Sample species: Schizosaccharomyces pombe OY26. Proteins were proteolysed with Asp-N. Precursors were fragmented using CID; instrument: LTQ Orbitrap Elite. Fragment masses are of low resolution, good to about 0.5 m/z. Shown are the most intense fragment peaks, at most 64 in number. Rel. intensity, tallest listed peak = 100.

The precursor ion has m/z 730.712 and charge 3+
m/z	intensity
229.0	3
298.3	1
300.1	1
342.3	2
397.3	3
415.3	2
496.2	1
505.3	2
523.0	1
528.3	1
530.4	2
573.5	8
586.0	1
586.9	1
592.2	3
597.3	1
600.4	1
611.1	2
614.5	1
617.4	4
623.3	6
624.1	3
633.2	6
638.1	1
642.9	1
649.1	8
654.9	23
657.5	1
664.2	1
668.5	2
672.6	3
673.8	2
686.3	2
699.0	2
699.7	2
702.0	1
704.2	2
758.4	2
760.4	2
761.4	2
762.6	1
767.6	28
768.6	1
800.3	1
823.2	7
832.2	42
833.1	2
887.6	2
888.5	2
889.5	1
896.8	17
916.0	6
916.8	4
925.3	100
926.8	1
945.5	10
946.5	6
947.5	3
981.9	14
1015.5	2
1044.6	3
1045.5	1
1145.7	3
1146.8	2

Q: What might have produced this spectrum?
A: DLLGEETPAATTTEKKTAASR, 99%

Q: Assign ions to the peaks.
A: y18^2 = 925.3, y16^2 = 832.2, y15^2 = 767.6, y19^3 = 654.9, y17^2 = 896.8, y19^2 = 981.9, y18-18^2 = 916.0, b2 = 229.0, y7 = 761.4, b3 = 342.3, y7 isotope = 762.6

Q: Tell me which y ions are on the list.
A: y7, y15, y16, y17, y18 and y19.

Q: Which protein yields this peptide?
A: Ribosome-associated protein oga1 (oga1, O42914), residues 10 to 30.